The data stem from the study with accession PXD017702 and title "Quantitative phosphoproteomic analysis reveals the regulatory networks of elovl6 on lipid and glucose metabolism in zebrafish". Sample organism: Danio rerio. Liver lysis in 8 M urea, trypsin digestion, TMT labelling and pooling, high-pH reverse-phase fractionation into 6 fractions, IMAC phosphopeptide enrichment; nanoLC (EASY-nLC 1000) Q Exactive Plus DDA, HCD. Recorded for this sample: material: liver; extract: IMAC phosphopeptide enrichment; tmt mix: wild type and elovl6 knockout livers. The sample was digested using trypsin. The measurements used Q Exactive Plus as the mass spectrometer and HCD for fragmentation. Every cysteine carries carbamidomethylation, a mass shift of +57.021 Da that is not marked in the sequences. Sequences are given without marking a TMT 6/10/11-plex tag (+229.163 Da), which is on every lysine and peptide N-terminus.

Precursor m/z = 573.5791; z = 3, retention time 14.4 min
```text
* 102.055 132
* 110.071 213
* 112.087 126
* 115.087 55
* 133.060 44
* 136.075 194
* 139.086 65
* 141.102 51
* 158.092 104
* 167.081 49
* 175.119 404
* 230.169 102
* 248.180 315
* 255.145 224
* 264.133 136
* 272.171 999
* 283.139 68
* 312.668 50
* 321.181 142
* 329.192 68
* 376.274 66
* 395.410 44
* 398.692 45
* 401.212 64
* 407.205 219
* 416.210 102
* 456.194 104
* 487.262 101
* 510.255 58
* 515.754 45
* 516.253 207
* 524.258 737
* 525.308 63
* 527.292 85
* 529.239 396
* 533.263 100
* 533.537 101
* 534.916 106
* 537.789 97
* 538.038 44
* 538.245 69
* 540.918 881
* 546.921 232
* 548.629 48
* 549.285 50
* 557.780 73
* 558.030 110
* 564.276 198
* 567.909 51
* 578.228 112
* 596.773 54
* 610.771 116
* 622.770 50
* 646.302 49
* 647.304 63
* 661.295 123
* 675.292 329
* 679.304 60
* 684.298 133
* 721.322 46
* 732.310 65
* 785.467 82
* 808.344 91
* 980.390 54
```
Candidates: {"ERGS[Phospho]GDEDYEPR": 0.99}
Modifications: phosphorylation on S4 | Molecular formula: C64[13C]4H105N19[15N]O30P | Calculated monoisotopic mass: 1717.7148 Da | Error: +0.4 ppm | Share of listed intensity explained: 55% | Cleavages seen: 7 of 11 | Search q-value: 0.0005 | Taxon: Danio rerio | Residues whose order the peaks leave open: E1-S4, G5-D6
Annotation: 175.119 -> y1 +R | 272.171 -> y2 +P | 401.212 -> y3 +E | 564.276 -> y4 +Y | 679.304 -> y5 +D | 808.344 -> y6 +E | 980.390 -> y8 +GD | 456.194 -> b6^2 | 578.228 -> b8^2 +ED | 158.092 -> y1-NH3 | 255.145 -> y2-NH3 | 661.295 -> y5-H2O | 721.322 -> b4-H2O | 321.181 -> b4-H3PO4^2 | 407.205 -> b6-H3PO4^2 | 529.239 -> b8-H3PO4^2 | 610.771 -> b9-H3PO4^2 | 675.292 -> b10-H3PO4^2 | 540.918 -> prec-H3PO4^3 | 102.055 -> imm. E | 112.087 -> imm. R-NH3 | 136.075 -> imm. Y | 230.169 -> whole tag